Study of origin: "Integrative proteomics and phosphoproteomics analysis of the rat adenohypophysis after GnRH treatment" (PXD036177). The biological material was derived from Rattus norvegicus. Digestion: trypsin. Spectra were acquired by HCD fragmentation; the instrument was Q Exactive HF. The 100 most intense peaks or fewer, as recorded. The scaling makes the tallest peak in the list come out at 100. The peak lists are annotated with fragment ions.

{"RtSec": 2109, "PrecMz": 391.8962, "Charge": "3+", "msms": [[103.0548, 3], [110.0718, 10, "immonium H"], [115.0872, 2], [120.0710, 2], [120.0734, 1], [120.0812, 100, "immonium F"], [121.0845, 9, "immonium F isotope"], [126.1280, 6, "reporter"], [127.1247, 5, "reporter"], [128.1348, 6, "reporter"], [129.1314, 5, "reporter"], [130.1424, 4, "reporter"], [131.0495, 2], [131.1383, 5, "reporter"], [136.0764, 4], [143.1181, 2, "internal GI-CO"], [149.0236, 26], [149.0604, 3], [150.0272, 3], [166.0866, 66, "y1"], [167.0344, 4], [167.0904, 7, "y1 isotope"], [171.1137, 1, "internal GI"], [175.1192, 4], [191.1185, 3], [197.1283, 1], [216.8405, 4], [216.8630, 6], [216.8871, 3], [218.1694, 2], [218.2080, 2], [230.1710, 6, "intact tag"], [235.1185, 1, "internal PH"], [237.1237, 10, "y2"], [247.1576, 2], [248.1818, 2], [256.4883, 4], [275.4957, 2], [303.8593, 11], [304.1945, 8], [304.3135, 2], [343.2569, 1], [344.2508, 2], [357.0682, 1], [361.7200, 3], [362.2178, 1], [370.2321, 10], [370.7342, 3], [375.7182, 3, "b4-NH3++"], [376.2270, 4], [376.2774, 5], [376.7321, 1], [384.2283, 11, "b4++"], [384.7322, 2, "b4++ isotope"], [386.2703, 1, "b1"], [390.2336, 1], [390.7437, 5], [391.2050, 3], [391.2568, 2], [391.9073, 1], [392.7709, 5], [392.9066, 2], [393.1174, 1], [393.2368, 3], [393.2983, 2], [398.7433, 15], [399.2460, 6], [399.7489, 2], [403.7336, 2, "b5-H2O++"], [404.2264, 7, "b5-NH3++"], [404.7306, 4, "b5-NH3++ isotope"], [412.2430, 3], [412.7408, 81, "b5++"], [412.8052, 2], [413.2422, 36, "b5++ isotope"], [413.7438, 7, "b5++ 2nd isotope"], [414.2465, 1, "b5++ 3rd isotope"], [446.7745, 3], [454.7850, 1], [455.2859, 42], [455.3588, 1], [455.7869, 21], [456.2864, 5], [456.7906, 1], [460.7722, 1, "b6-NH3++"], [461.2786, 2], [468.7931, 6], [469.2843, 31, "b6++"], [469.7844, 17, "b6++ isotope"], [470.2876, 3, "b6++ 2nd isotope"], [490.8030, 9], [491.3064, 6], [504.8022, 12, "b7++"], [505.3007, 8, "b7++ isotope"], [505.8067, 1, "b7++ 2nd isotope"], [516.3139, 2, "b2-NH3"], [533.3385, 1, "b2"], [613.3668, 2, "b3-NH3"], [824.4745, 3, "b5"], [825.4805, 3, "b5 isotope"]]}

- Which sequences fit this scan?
  [TMT6plex]-RFPHGIAF 98%